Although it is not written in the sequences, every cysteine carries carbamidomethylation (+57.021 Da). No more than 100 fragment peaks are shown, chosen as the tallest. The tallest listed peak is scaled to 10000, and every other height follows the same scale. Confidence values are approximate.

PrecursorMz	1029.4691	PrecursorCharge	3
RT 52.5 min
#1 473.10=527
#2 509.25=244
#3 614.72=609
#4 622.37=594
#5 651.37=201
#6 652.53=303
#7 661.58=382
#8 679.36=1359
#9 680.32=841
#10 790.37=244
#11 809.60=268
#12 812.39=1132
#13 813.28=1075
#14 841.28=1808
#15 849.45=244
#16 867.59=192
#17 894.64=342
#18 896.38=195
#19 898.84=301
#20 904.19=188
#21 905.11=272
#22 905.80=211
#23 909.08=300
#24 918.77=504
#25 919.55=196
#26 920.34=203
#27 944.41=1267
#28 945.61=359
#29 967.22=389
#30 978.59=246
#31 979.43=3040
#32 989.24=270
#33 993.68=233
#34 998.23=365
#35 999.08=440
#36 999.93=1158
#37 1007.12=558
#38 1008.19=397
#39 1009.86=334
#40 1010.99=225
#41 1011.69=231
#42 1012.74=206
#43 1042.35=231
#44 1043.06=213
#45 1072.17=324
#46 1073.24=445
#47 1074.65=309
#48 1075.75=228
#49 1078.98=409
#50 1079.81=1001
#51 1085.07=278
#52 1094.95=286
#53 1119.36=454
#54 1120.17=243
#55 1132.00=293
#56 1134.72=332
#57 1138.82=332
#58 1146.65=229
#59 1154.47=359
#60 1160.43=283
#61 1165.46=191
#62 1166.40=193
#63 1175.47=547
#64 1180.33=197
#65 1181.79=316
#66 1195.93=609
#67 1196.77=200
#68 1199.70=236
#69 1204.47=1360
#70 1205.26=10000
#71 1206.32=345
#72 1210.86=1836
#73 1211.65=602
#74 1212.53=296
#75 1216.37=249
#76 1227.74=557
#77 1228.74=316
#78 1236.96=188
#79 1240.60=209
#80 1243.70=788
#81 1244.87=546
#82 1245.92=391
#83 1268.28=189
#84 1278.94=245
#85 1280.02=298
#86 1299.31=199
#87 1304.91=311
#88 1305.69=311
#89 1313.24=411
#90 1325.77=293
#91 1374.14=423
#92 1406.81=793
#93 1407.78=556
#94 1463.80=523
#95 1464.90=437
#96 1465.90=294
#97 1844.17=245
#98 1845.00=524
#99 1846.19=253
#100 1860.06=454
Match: GLP[+15.9949]GPP[+15.9949]GAP[+15.9949]GPQGFQGPP[+15.9949]GEPGEP[+15.9949]GGSGPM[+15.9949]GPR
Confidence: 15%
Could also be: GLP[+15.9949]GPP[+15.9949]GAP[+15.9949]GPQGFQGPP[+15.9949]GEPGEP[+15.9949]GGSGP[+15.9949]MGPR, probability 10%
Localization is not certain.
Neutral mass: 3085.385 Da
Fragment assignments (top candidate): 679.36 b8, 812.39 y17++, 841.28 y18++, 849.45 b10, 905.11 y19++, 944.41 y10, 945.61 y10 iso1, 978.59 y20++, 979.43 b21++, 1007.12 y21++, 1074.65 b12, 1075.75 b12 iso1, 1204.47 y25++, 1227.74 y13, 1228.74 y13 iso1, 1406.81 b15, 1407.78 b15 iso1, 1463.80 b16, 1464.90 b16 iso1, 1860.06 b20

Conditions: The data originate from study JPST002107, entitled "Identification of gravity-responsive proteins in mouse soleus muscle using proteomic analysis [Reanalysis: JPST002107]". This sample is of Mus musculus origin. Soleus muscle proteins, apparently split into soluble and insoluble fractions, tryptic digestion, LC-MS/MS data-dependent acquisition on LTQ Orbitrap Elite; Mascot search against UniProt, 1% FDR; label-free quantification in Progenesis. The sample was digested using trypsin. Instrument | LTQ Orbitrap Elite. Fragment m/z values are accurate only to about 0.5.